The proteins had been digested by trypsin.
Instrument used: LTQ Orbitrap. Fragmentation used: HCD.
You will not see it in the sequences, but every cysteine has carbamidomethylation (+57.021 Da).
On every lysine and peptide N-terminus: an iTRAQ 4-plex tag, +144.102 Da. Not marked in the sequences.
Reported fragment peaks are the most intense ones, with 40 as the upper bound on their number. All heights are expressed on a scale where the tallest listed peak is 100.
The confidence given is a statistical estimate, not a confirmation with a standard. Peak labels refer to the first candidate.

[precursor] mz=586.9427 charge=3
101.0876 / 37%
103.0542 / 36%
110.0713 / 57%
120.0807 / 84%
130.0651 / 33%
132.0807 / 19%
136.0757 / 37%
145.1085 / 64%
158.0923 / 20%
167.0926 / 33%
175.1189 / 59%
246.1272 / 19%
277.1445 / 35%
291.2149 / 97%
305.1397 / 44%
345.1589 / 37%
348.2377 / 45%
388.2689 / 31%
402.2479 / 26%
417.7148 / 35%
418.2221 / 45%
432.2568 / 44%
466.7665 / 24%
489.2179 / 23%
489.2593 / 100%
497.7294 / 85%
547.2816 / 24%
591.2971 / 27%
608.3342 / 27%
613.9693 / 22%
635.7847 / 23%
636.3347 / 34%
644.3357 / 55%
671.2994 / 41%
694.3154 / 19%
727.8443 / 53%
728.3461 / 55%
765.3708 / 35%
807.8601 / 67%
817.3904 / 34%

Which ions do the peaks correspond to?
y1 175.1189 | y6^2 417.7148 | y7^2 497.7294 | y9^2 635.7847 | y10^2 671.2994 | y11^2 727.8443 | b1 305.1397 | b2 418.2221 | b3 489.2593 | b4 636.3347 | b5 765.3708 | y1-NH3 158.0923 | y4-NH3 591.2971 | y6-NH3 817.3904 | y7-NH3^2 489.2179 | a1 277.1445 | a4 608.3342 | imm(F) 120.0807 | imm(Y) 136.0757 | tag ion 145.1085 | y11^2 isotope 728.3461

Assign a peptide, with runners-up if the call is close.
1) CLAFECPENYRR (99%)

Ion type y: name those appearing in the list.
y1, y6, y7, y9, y10 and y11.